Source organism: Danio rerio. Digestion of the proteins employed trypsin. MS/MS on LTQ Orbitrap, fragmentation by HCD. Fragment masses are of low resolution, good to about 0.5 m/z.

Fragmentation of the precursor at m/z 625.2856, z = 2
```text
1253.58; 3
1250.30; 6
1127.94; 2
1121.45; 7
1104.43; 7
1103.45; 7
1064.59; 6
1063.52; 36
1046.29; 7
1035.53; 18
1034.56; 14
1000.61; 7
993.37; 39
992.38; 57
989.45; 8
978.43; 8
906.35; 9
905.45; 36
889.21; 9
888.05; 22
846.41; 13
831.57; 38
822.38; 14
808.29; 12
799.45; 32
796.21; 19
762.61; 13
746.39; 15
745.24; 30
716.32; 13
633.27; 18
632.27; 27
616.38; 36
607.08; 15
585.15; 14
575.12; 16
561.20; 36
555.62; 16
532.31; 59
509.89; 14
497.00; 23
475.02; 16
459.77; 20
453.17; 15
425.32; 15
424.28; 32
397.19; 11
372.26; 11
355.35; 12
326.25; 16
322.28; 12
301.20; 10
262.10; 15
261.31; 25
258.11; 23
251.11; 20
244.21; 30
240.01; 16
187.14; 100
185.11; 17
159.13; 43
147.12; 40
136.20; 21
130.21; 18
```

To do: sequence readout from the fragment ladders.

Precursor m/z 625.2856, charge 2+, neutral mass 1248.557 Da.

The y ions, taken from the C-terminus, build up from water plus a proton (19.018):
y1 147.12: +128.10 = K/Q
y2 261.31: +114.19 = N
y3 424.28: +162.97 = Y
y4 561.20: +136.92 = H
y5 632.27: +71.07 = A
y6 745.24: +112.97 = L/I
y7 905.45: +160.21 = C(+57.02)
y8 992.38: +86.93 = S
y9 1063.52: +71.14 = A
Mass difference, last y ion to MH+: 186.04 = possibly W, or A + D, or E + G, or S + V (order not shown)

b series, N-terminal residue first, counted from a proton (1.007):
b 187.14: +186.13 = possibly W, or A + D, or E + G, or S + V (order not shown)
b 258.11: +70.97 = A
b 989.45: +731.34 = a gap of unknown composition
b 1103.45: +114.00 = N
Whole peptide (MH+, less water) minus the last b ion: 128.10 = K/Q

These steps get as far as <186.13>ASC(cam)LAHYN(K/Q), leaving the gaps open. Each L may be isoleucine.

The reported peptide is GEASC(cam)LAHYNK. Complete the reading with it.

186.13: GE, 186.064 by calculation
Its calculated mass is 1248.556 Da, and the precursor gives 1248.557.

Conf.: 99%
Marked peaks: Y immonium = 136.20, y1 = 147.12, a2 = 159.13, b2 = 187.14, b3-H2O = 240.01, b3 = 258.11, y2 = 261.31, y3 = 424.28, y7(2+) = 453.17, y8(2+) = 497.00, y9(2+) = 532.31, y4 = 561.20, precursor-H2O(2+) = 616.38, y5 = 632.27, y6 = 745.24, y6 M+1 = 746.39, b8-H2O = 808.29, y7 = 905.45, y7 M+1 = 906.35, b9 = 989.45, y8 = 992.38, y8 M+1 = 993.37, y9-NH3 = 1046.29, y9 = 1063.52, y9 M+1 = 1064.59, b10 = 1103.45